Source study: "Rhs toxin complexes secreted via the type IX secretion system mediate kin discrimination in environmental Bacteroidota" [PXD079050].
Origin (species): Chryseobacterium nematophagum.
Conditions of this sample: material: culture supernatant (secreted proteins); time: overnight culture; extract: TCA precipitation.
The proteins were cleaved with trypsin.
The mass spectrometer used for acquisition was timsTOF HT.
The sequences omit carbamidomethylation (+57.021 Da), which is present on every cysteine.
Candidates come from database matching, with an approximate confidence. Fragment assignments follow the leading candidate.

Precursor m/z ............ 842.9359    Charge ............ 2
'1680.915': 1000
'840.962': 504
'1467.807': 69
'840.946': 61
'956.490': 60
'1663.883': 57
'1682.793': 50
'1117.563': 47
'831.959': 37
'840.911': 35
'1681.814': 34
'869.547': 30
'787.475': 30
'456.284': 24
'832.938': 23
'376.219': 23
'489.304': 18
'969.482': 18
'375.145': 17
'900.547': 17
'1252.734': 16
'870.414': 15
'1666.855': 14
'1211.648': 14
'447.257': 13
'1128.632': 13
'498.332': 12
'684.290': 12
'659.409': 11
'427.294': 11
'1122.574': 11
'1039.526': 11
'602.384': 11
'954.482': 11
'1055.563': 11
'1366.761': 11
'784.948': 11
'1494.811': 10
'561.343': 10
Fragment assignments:
787.475,y7
376.219,y3
489.304,y4
900.547,y8
1128.632,y10
602.384,y5
What it could be:
  EYTYNNLGQLITQK: 90%
Molecular formula: C75H117N19O25
Monoisotopic mass: 1683.8468 Da
Precursor error: +6.2 ppm
Intensity explained: 5%
Bonds covered: 6 of 13
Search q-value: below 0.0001
Taxon: Chryseobacterium nematophagum
Measured neutral mass: 1683.857 Da